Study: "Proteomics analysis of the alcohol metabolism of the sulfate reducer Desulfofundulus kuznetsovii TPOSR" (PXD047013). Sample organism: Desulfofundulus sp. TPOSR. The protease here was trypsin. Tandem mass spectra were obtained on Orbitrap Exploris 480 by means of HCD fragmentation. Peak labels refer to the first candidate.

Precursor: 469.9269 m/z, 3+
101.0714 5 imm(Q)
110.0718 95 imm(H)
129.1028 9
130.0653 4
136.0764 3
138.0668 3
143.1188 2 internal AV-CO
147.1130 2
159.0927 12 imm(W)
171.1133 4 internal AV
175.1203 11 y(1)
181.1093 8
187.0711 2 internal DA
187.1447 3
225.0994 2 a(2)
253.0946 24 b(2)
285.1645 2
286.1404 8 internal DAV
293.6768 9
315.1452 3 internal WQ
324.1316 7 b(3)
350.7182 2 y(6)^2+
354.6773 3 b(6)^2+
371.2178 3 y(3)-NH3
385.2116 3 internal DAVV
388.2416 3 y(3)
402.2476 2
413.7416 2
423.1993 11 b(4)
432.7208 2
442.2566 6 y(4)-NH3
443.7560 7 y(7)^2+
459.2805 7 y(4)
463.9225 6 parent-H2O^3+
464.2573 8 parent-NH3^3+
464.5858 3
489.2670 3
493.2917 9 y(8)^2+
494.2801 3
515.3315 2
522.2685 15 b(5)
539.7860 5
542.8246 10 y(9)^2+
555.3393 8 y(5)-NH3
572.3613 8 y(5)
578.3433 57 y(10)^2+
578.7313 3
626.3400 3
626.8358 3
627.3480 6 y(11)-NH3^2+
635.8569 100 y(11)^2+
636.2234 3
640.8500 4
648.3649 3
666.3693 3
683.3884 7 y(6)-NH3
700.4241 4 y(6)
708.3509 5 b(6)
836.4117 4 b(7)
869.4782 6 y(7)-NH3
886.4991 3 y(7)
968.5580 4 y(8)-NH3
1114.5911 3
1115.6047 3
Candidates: {"HDAVVWQLAGRR": "very high"}
Molecular formula: C62H98N22O16
Precursor mass error: +4.1 ppm
Protein match: Large ribosomal subunit protein uL4 (rplD, A0A1M6G7V7)
Position in protein: 34-45